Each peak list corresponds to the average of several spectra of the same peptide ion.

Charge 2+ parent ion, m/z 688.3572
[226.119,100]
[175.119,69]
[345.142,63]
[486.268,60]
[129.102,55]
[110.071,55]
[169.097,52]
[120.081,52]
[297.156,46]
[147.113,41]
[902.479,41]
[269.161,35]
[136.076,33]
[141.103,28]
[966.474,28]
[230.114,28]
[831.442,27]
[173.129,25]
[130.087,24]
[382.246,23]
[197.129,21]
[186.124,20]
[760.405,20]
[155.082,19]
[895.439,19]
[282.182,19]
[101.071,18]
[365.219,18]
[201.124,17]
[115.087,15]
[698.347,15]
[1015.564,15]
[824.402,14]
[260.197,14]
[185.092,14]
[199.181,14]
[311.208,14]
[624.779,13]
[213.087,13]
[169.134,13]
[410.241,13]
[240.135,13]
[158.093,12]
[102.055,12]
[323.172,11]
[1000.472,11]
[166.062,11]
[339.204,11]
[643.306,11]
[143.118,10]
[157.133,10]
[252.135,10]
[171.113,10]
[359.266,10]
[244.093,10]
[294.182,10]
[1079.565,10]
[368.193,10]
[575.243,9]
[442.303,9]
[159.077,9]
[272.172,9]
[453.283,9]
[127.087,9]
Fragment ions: 101.071 = a2 | 129.102 = y1-H2O | 130.087 = y1-NH3 | 147.113 = y1 | 226.119 = b3 | 260.197 = y2 | 269.161 = a4 | 282.182 = PAL internal | 297.156 = b4 | 339.204 = GPAL internal | 359.266 = y3 | 382.246 = a5 | 410.241 = b5 | 442.303 = y4-CH4SO | 760.405 = y7-CH4SO | 824.402 = y7 | 831.442 = y8-CH4SO | 895.439 = y8 | 902.479 = y9-CH4SO | 966.474 = y9 | 1015.564 = y10-CH4SO | 1079.565 = y10
Peptide: AGPALAAGC[Carbamidomethyl]TM[Oxidation]VLK - 99%
Modified residues: carbamidomethylation on C9 and oxidation on M11 | Elemental formula: C58H102N16O18S2 | Calculated monoisotopic mass: 1374.6999 Da | Species: Escherichia coli

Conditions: Sample: Escherichia coli. Ions fragmented via HCD.